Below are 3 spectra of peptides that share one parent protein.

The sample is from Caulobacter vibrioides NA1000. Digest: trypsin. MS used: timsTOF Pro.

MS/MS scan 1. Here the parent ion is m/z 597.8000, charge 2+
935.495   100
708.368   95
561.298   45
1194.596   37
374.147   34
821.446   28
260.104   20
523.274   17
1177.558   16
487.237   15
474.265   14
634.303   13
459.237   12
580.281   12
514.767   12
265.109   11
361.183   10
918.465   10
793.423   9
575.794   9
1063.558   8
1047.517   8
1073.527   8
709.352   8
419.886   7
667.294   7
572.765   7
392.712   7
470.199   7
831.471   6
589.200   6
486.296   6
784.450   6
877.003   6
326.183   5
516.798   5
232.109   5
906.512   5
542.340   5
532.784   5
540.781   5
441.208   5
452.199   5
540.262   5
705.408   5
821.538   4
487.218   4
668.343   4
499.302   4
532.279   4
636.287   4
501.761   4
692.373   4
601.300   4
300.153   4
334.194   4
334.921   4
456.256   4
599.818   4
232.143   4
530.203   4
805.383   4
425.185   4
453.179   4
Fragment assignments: 232.109 [a2+], 232.143 [y2+], 260.104 [b2+], 300.153 [int LEG], 361.183 [y3+], 374.147 [b3+], 456.256 [y4-H2O+], 459.237 [y8-H2O++], 470.199 [b4-NH3+], 474.265 [y4+], 487.237 [b4+], 523.274 [y9-H2O++], 532.279 [y9++], 532.784 [y9++ M+1], 561.298 [y5+], 634.303 [b5+], 708.368 [y6+], 821.446 [y7+], 918.465 [y8-NH3+], 935.495 [y8+], 1063.558 [y9+], 1194.596 [precursor+]
Rank 1: MQNLFSLEGR, very strong

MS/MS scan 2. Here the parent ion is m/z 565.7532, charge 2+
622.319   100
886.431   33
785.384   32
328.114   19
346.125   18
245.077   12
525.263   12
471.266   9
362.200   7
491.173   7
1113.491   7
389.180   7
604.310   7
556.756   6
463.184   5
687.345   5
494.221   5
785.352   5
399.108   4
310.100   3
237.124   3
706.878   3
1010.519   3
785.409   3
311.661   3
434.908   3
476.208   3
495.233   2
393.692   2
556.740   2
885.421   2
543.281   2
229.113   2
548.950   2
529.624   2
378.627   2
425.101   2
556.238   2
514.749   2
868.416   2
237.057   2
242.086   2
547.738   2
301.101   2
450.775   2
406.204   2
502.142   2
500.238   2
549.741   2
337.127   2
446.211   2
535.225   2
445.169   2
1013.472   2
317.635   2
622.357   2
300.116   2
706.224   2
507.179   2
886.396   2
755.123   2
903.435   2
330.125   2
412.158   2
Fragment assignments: 245.077 [b2+], 311.661 [y6++], 328.114 [b3-H2O+], 346.125 [b3+], 362.200 [y4+], 389.180 [int PYGA], 491.173 [b4-H2O+], 525.263 [y5+], 604.310 [y6-H2O+], 622.319 [y6+], 785.384 [y7+], 868.416 [y8-H2O+], 886.431 [y8+]
Rank 1: DETYPYGASK, very strong

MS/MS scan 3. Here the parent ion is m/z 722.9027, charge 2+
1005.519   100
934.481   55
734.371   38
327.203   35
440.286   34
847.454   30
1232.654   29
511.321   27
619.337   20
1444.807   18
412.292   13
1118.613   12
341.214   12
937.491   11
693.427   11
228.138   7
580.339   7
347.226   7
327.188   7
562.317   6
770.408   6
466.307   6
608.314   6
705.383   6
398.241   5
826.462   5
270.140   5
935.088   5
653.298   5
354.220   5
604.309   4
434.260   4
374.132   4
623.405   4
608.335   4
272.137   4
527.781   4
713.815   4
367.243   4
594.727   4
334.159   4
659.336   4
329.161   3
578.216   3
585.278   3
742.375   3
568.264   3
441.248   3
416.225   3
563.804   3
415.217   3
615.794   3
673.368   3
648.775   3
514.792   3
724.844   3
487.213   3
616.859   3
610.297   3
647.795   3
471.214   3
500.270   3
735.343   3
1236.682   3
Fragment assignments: 327.203 [b3+], 347.226 [y3+], 412.292 [a4+], 415.217 [y8-H2O++], 434.260 [y4+], 440.286 [b4+], 511.321 [b5+], 562.317 [y5+], 580.339 [b6-H2O+], 608.314 [y12-NH3++], 619.337 [y6+], 673.368 [y13++], 693.427 [b7-H2O+], 734.371 [y7+], 826.462 [b8+], 847.454 [y8+], 934.481 [y9+], 1005.519 [y10+], 1118.613 [y11+], 1232.654 [y12+], 1444.807 [precursor+]
Rank 1: VINIASIDGQSVTK, very strong

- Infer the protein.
  D-xylose 1-dehydrogenase (CCNA_01642, A0A0H3C8G0).

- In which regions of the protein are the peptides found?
  MQNLFSLEGR (1-10), VINIASIDGQSVTK (143-156), DETYPYGASK (157-166).

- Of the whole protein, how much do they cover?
  34 of its 255 residues (13%).